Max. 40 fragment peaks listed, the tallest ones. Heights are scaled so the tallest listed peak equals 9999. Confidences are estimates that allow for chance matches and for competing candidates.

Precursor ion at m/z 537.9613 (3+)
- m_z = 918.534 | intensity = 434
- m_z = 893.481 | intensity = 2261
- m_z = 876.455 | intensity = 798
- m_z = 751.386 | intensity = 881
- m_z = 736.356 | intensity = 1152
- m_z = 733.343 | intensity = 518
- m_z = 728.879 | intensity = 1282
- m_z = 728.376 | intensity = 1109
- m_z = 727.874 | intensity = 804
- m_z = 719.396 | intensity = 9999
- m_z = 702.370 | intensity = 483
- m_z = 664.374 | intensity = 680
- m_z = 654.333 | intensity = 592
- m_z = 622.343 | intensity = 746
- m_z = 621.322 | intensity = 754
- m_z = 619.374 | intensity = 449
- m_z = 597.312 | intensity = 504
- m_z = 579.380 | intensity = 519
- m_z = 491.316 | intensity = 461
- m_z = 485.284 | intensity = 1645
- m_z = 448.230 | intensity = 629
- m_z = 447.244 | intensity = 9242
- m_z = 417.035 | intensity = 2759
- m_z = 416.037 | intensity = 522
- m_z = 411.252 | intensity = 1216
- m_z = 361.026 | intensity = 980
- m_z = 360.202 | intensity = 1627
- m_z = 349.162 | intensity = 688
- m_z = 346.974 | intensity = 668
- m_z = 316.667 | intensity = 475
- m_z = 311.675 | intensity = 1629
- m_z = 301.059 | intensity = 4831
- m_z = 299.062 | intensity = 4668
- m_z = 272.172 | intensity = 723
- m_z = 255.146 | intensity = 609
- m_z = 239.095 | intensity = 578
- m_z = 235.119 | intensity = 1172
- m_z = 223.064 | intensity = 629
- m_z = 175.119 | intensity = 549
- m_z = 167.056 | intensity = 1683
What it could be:
1. [TMTpro]-RGYPDPHNVPR 99%
Elemental formula: C65[13C]7H111N21[15N]2O19
Mass error: +1.2 ppm
Matched intensity: 55%
Organism: Mus musculus
Observed mass: 1610.862 Da
Order not shown by the fragments: R1-D5
Explained peaks: 719.396 [y6], 447.244 [b5++], 893.481 [b5], 485.284 [y4], 311.675 [y5++], 360.202 [y6++], 235.119 [internal PH], 876.455 [b5-NH3], 621.322 [b8++], 622.343 [y5], 272.172 [y2], 349.162 [internal PHN], 664.374 [b3-NH3], 448.230 [internal PHNV], 255.146 [y2-NH3], 175.119 [y1], 702.370 [y6-NH3]

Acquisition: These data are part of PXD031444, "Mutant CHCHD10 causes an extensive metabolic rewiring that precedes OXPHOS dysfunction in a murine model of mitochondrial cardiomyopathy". Sample origin: Mus musculus. Sample details: material: heart. The protease here was trypsin. Acquired on Orbitrap Fusion Lumos with HCD.